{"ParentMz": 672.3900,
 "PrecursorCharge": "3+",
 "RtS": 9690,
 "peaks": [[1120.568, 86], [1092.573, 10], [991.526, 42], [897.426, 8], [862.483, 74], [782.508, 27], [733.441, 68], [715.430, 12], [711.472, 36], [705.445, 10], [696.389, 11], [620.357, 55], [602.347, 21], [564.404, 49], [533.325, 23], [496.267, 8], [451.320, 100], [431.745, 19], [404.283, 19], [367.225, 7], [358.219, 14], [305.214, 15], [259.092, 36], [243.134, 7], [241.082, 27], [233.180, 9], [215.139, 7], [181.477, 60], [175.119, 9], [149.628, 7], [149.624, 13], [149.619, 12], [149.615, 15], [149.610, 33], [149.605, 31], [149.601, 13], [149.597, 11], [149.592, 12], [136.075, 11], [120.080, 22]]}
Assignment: [+304.2071]-VESLQ[+0.9840]EEIAFLK[+304.2071] (confidence 99%)
Elemental formula: C80[13C]14H153N15[15N]4O28 | Precursor mass error: -0.1 ppm | Intensity explained: 71%
Explained peaks: 120.080: imm(F), 215.139: int LQ[+0.9840]-CO, 241.082: int Q[+0.9840]E-H2O, 243.134: int LQ[+0.9840], 259.092: int Q[+0.9840]E, 305.214: cleaved tag, 404.283: b1, 451.320: y1, 533.325: b2, 564.404: y2, 602.347: b3-H2O, 620.357: b3, 705.445: a4, 711.472: y3, 715.430: b4-H2O, 733.441: b4, 782.508: y4, 862.483: b5, 991.526: b6, 1092.573: a7, 1120.568: b7

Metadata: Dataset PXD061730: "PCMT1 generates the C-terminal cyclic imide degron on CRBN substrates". Species in the dataset: Homo sapiens and Mus musculus. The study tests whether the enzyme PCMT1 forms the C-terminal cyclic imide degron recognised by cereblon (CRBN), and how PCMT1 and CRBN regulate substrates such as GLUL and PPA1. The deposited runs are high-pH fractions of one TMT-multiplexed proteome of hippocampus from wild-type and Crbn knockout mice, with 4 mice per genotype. Conditions of this sample: run type: fraction series; material: hippocampus; tmt channels: wild type and Crbn knockout mice (4 each); fraction: 4. The protease used was trypsin. Measured on Orbitrap Eclipse (HCD).